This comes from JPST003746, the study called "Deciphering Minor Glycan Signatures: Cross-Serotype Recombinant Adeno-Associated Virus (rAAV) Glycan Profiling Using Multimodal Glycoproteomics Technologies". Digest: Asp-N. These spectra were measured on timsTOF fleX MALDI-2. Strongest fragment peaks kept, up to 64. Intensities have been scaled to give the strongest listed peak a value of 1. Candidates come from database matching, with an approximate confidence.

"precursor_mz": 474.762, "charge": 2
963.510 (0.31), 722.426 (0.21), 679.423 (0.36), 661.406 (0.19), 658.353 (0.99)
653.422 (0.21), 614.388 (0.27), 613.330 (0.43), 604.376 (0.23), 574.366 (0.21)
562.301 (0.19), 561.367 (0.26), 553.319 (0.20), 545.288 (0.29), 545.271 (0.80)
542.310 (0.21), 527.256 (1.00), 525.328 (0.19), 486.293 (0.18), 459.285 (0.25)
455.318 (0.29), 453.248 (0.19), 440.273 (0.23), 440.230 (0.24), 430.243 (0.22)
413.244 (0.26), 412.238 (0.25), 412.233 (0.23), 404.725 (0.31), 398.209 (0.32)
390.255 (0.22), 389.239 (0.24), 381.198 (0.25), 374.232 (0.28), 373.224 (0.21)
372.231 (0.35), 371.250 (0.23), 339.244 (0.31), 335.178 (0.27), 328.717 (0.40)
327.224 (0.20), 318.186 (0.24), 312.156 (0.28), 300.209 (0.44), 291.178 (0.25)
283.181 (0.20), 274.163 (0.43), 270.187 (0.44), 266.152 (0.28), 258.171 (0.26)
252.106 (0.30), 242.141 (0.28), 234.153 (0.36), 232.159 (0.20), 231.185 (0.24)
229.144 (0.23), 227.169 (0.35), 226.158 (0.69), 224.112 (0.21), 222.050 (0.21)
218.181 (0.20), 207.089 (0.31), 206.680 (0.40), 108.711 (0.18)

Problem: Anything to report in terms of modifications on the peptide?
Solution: Nope.

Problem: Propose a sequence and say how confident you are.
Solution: DGPKFLKSG
Posterior probability: 95%

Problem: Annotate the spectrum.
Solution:
* 679.423 = y6+
* 398.209 = b4+
* 545.271 = b5+
* 658.353 = b6+
* 661.406 = y6-H2O+
* 527.256 = b5-H2O+